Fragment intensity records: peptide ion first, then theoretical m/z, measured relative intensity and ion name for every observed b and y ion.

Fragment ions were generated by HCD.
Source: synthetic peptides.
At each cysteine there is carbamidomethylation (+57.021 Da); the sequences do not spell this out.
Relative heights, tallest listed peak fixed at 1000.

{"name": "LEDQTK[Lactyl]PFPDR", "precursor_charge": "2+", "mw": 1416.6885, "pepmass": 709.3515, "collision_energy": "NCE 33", "mz_values": [175.119, 243.134, 290.146, 316.164, 358.161, 387.199, 416.222, 486.219, 534.267, 587.267, 631.320, 787.383, 831.436, 932.484, 1060.542, 1175.569, 1304.612], "intensity_values": [364, 162, 23, 5, 75, 253, 12, 23, 56, 30, 1000, 7, 223, 252, 105, 306, 52], "label": ["y1", "b2", "y2", "y5^2", "b3", "y3", "y6^2", "b4", "y4", "b5", "y5", "b6", "y6", "y7", "y8", "y9", "y10"]}

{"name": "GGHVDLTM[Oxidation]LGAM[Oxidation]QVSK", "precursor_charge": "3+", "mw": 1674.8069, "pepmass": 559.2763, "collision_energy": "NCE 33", "mz_values": [147.113, 234.145, 252.109, 304.657, 333.213, 340.176, 340.672, 351.178, 414.189, 425.229, 461.272, 466.204, 499.242, 579.289, 608.307, 663.326, 672.308, 679.344, 680.336, 736.366, 827.372, 849.450, 996.485, 997.477], "intensity_values": [175, 284, 264, 17, 135, 23, 25, 160, 83, 45, 126, 234, 63, 291, 239, 253, 14, 258, 362, 1000, 315, 430, 36, 37], "label": ["y1", "y2", "b3", "y5^2", "y3", "y6^2", "b7^2", "b4", "b8^2", "y8^2", "y4", "b5", "b10^2", "b6", "y5", "y12^2", "b13^2", "y6", "b7", "y7", "b8", "y8", "y9", "b10"]}

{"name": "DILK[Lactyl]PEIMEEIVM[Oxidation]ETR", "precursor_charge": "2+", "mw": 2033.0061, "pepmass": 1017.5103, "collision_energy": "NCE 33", "mz_values": [175.119, 229.118, 276.167, 342.202, 405.209, 542.318, 552.245, 651.313, 746.855, 764.397, 815.409, 846.913, 893.440, 1022.482, 1153.523, 1266.607, 1395.649, 1492.702, 1629.811, 1692.818], "intensity_values": [132, 653, 117, 288, 51, 55, 75, 50, 68, 77, 27, 47, 88, 101, 218, 100, 45, 1000, 45, 27], "label": ["y1", "b2", "y2", "b3", "y3", "b4", "y4", "y5", "y12^2", "y6", "b13^2", "y13^2", "y7", "y8", "y9", "y10", "y11", "y12", "b13", "y13"]}

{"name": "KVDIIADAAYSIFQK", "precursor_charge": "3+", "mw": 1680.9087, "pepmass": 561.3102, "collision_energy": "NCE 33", "mz_values": [147.113, 228.171, 275.171, 285.186, 320.705, 343.198, 378.219, 393.213, 422.240, 456.282, 535.324, 569.366, 622.356, 640.403, 755.430, 768.409, 785.419, 826.467, 856.456, 897.504, 927.493, 1042.520], "intensity_values": [188, 31, 258, 46, 78, 90, 80, 91, 606, 303, 277, 410, 1000, 206, 901, 53, 945, 574, 287, 373, 73, 63], "label": ["y1", "b2", "y2", "b5^2", "b6^2", "b3", "b7^2", "y6^2", "y3", "b4", "y4", "b5", "y5", "b6", "b7", "b14^2", "y6", "b8", "y7", "b9", "y8", "y9"]}

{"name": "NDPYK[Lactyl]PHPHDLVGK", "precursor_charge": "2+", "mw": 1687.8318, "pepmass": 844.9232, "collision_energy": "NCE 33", "mz_values": [147.113, 204.134, 230.077, 303.203, 327.130, 416.287, 490.193, 531.314, 600.330, 668.373, 690.309, 730.388, 743.360, 765.425, 902.484, 924.421, 999.537, 1199.653, 1362.716, 1459.769], "intensity_values": [130, 254, 91, 77, 217, 116, 83, 169, 68, 44, 100, 506, 80, 610, 100, 55, 1000, 88, 102, 108], "label": ["y1", "y2", "b2", "y3", "b3", "y4", "b4", "y5", "y10^2", "y6", "b5", "y12^2", "b12^2", "y7", "y8", "b7", "y9", "y10", "y11", "y12"]}

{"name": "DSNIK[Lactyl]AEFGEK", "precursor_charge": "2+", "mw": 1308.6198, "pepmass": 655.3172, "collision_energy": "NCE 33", "mz_values": [147.113, 203.066, 276.155, 317.109, 333.177, 430.193, 480.245, 497.266, 609.288, 680.325, 880.441, 993.525, 1107.568], "intensity_values": [214, 102, 88, 289, 180, 84, 299, 42, 238, 751, 1000, 192, 99], "label": ["y1", "b2", "y2", "b3", "y3", "b4", "y4", "y8^2", "y5", "y6", "y7", "y8", "y9"]}

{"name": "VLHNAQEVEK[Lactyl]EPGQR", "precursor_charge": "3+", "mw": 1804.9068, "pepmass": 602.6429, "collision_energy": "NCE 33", "mz_values": [175.119, 229.130, 303.178, 350.219, 360.199, 396.704, 457.252, 464.262, 535.299, 586.294, 663.357, 675.338, 786.410, 792.400, 797.384, 891.468, 915.453, 1014.521, 1020.511], "intensity_values": [504, 119, 57, 83, 146, 36, 1000, 72, 84, 281, 209, 35, 276, 430, 43, 160, 340, 66, 147], "label": ["y1", "y4^2", "y2", "b3", "y3", "b7^2", "y4", "b4", "b5", "y5", "b6", "b11^2", "y6", "b7", "y13^2", "b8", "y7", "y8", "b9"]}